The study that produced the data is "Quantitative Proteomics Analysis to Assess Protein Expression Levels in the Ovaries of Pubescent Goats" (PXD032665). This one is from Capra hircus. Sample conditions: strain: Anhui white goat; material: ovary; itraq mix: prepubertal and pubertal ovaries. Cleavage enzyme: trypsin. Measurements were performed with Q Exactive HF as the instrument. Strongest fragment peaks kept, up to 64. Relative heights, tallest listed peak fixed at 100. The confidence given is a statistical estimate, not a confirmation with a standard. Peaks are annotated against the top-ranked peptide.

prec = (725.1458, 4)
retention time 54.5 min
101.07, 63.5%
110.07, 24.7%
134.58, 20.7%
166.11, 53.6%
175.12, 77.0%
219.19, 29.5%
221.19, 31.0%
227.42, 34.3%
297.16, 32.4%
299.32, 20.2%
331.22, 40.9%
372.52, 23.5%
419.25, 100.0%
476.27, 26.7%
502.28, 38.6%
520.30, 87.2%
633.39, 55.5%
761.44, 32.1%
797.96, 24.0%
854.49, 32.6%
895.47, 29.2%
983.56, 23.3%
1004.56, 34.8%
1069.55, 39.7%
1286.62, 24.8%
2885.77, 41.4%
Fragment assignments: 175.12 y1, 331.22 y2, 166.11 y2++, 297.16 y4++, 797.96 y10++, 854.49 y11++, 1004.56 y14++, 419.25 b1, 520.30 b2, 633.39 b3, 761.44 b4, 502.28 b2-H2O, 101.07 imm(Q)
Candidate peptides:
1. (+304.21)-NTLQEANDILNNLK(+304.21)DFDRR, 99%
Monoisotopic mass: 2896.5616 Da
Error: -2.6 ppm
Neutral mass: 2896.554 Da